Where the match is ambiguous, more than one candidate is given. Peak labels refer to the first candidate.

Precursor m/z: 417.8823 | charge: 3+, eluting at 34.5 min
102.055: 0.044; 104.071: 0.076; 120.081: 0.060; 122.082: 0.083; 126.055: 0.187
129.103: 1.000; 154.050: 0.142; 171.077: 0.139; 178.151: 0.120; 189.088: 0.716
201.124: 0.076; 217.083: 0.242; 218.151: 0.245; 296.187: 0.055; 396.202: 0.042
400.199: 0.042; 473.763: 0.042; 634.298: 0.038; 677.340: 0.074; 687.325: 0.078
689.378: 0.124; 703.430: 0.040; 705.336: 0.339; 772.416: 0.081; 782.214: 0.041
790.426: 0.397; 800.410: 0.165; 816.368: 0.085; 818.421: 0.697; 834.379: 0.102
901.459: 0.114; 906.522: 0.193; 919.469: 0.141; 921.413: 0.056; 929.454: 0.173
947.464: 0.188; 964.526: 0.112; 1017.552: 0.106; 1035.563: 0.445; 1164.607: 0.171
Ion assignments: 102.055 = E immonium, 189.088 = a2, 201.124 = y2-NH3, 217.083 = b2, 218.151 = y2, 906.522 = y8, 921.413 = b8, 1017.552 = y9-H2O, 1035.563 = y9, 1164.607 = y10
What it could be:
1) SEENYRAAIKA (99%)
Chemical formula: C53H86N16O19
Calculated monoisotopic mass: 1250.6255 Da
Precursor mass error: -0.4 ppm
Protein match: Outer dynein arm-docking complex subunit 2 (ODAD2, Q5T2S8)
Location: 661-671
Neutral mass: 1250.625 Da
Order taken from the database: N4-A8, K10-A11

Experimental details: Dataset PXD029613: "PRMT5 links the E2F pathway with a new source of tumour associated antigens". The biological material was derived from Homo sapiens. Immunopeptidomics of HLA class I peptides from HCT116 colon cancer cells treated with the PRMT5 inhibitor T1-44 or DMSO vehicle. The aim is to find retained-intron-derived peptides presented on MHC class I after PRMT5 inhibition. Sample details: strain: HCT116; material: colon cancer cells. The analysis was done without digesting the sample with a protease. Data were collected on Orbitrap Fusion Lumos.